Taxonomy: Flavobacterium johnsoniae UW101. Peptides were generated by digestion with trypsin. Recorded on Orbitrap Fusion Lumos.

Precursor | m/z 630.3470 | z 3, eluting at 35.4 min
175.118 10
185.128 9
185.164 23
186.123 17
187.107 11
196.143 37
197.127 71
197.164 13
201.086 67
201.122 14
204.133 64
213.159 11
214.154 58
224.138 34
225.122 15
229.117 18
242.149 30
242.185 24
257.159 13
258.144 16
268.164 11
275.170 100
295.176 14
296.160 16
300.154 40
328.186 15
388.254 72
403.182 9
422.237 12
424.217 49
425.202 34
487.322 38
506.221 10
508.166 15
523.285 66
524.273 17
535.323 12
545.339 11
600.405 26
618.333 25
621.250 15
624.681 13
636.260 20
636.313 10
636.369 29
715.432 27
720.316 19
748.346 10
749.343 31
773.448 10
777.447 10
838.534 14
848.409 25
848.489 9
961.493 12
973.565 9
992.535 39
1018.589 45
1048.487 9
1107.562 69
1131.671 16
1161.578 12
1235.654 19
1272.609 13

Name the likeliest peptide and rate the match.
* QLAEVIKN[Deamidated]GGYDLVIAGK	99%

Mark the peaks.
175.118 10 unknown
185.128 9 internal-LA
185.164 23 internal-VI-CO
186.123 17 y2-H2O
187.107 11 y2-NH3
196.143 37 unknown
197.127 71 unknown
197.164 13 unknown
201.086 67 internal-AE
201.122 14 internal-EV-CO
204.133 64 y2
213.159 11 internal-VI
214.154 58 a2
224.138 34 b2-H2O
225.122 15 b2-NH3
229.117 18 internal-EV
242.149 30 b2
242.185 24 internal-IK
257.159 13 y3-H2O
258.144 16 y3-NH3
268.164 11 unknown
275.170 100 y3
295.176 14 b3-H2O
296.160 16 b3-NH3
300.154 40 internal-AEV
328.186 15 internal-DLV
388.254 72 y4
403.182 9 unknown
422.237 12 unknown
424.217 49 b4-H2O
425.202 34 b4-NH3
487.322 38 y5
506.221 10 unknown
508.166 15 unknown
523.285 66 b5-H2O
524.273 17 b5-NH3
535.323 12 unknown
545.339 11 unknown
600.405 26 y6
618.333 25 y12²⁺
621.250 15 unknown
624.681 13 unknown
636.260 20 unknown
636.313 10 b12-H2O²⁺
636.369 29 b6-H2O
715.432 27 y7
720.316 19 unknown
748.346 10 unknown
749.343 31 unknown
773.448 10 unknown
777.447 10 unknown
838.534 14 unknown
848.409 25 unknown
848.489 9 unknown
961.493 12 unknown
973.565 9 unknown
992.535 39 y10
1018.589 45 unknown
1048.487 9 unknown
1107.562 69 y11
1131.671 16 unknown
1161.578 12 unknown
1235.654 19 y12
1272.609 13 b12-NH3

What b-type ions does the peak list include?
b2.

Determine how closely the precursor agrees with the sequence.
Against the calculated m/z of 630.3508, the error is -6.0 ppm.

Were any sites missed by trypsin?
n = 1; after K7.

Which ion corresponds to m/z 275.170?
mz=275.170; ion=y3; description=the last 3 residues (AGK), charge 1+